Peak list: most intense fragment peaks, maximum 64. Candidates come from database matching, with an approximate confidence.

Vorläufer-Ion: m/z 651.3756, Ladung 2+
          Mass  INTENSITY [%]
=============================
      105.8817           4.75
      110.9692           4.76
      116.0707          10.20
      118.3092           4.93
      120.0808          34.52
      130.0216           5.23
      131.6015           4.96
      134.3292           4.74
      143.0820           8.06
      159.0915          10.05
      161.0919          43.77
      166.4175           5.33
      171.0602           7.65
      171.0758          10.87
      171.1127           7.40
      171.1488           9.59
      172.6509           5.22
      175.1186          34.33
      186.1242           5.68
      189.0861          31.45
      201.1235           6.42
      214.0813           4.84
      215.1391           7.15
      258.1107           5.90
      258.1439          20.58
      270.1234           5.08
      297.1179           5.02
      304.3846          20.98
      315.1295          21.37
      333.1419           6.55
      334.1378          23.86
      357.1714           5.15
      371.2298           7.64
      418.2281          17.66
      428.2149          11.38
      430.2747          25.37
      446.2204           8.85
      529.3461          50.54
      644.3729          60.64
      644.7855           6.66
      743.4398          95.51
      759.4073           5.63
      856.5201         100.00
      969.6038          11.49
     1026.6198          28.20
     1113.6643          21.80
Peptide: TSSGLLVDVAALR
Probability: 99%
Close rivals: none close
Error: +1.2 ppm
Matched intensity: 75%
Bonds covered: 9 of 12
Source protein: RAP domain-containing protein (PCOR1329_LOCUS62864, A0ABN9W0C8)
Neutral mass: 1300.737 Da
Peak identities:
* 175.1186 = y1
* 430.2747 = y4
* 529.3461 = y5
* 644.3729 = y6
* 743.4398 = y7
* 856.5201 = y8
* 969.6038 = y9
* 1026.6198 = y10
* 1113.6643 = y11
* 189.0861 = b2
* 333.1419 = b4
* 446.2204 = b5
* 171.0758 = b2-H2O
* 258.1107 = b3-H2O
* 315.1295 = b4-H2O
* 428.2149 = b5-H2O
* 161.0919 = a2
* 418.2281 = a5
* 143.0820 = int. AA
* 171.1127 = int. GL
* 258.1439 = int. SGL
* 371.2298 = int. SGLL

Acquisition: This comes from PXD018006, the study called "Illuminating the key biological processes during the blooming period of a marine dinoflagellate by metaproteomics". In terms of species, the sample is from Prorocentrum donghaiense. Trypsin digestion, Strata-X C18 desalting, high-pH reversed-phase fractionation into 10 fractions, each analysed twice by nano-LC-MS/MS on a Q Exactive HF, data-dependent top-30 acquisition, label-free. Conditions of this sample: material: cells (field phytoplankton); setting: coastal sea, dinoflagellate bloom area; extract: tryptic peptides, high-pH reversed-phase fraction. Peptides were produced with trypsin as the protease. Spectra from Q Exactive HF, fragmentation method HCD.